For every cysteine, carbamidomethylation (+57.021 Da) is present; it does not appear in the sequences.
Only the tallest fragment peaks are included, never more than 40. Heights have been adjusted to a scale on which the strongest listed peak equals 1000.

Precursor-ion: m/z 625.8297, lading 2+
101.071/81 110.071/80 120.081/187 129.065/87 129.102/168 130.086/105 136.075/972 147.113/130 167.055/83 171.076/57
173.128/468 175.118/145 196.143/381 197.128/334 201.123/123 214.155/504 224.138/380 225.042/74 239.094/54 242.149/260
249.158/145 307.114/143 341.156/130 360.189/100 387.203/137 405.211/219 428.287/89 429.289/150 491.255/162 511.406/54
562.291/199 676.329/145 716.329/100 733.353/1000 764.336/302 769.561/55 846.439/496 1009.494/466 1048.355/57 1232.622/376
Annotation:
175.118	y1
491.255	y5
562.291	y6
676.329	y7
733.353	y8
846.439	y9
1009.494	y10
242.149	b2
405.211	b3
716.329	y8-NH3
224.138	b2-H2O
387.203	b3-H2O
101.071	a1
214.155	a2
129.065	int AG
136.075	Y immonium
Leading candidate: QLYLGNAGTASR, very high
Mods: none
Theoretical neutral mass: 1249.6415 Da
Precursor error: +2.7 ppm
Share of listed intensity explained: 58%
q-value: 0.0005
Order not fixed by the main ion series: Q1-L2, G8-S11

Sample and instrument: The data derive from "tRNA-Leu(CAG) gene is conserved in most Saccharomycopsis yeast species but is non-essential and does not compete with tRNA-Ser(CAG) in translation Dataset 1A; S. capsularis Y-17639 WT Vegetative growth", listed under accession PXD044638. Derived from Saccharomycopsis capsularis. Recorded for this sample: strain: NRRL Y-17639; genotype: wild type; material: cells; medium: YPD agar; time: vegetative growth, 3 days. Digestion: trypsin. Run on Q Exactive. Charge deconvolution was applied to those fragments whose charge was readable.